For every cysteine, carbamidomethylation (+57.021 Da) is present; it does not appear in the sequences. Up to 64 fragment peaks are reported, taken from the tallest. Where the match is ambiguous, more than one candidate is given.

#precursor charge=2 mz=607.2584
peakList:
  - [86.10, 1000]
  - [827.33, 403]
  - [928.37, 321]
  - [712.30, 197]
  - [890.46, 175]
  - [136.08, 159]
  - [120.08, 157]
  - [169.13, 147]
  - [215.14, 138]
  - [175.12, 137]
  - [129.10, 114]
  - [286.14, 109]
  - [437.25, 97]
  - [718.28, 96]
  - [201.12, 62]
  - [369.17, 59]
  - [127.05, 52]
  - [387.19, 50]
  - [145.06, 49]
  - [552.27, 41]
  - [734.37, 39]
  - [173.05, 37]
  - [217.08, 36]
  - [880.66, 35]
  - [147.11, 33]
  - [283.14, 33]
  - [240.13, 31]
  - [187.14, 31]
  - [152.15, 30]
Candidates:
- GDLTDCDYVR 0.99
Mods: only the fixed ones
Chemical formula: C49H76N14O20S
Explained intensity: 74%
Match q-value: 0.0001
Protein: SSD domain-containing protein (THAPSDRAFT_21161, B8BTM9)
Measured neutral mass: 1212.502 Da
Order not shown by the fragments: G1-D2, Y8-V9
Ions assigned: [(175.12, "y1"), (437.25, "y3"), (552.27, "y4"), (712.30, "y5"), (827.33, "y6"), (928.37, "y7"), (173.05, "b2"), (286.14, "b3"), (387.19, "b4"), (369.17, "b4-18"), (145.06, "a2"), (187.14, "internal LT-28"), (215.14, "internal LT"), (217.08, "internal TD"), (86.10, "Imm-L/I"), (136.08, "Imm-Y")]

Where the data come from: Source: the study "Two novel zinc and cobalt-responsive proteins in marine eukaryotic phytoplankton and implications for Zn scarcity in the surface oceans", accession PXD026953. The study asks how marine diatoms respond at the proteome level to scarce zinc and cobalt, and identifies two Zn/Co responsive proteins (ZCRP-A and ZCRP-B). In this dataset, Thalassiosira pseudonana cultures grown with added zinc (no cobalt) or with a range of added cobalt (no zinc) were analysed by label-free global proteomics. Log-phase biomass pooled from duplicate cultures; SDS/HEPES lysis, DTT/iodoacetamide, magnetic bead (SP3-like) cleanup, overnight trypsin digestion; reverse-phase LC-MS/MS on a Q Exactive, technical triplicate injections, spectral counting. Experimental condition: organism: Thalassiosira pseudonana; strain: CCMP1335; material: whole cells; treatment: zinc added (no cobalt); time: log phase; medium: EDTA-buffered trace metal seawater medium. The enzyme used for digestion was trypsin. Run on Q Exactive.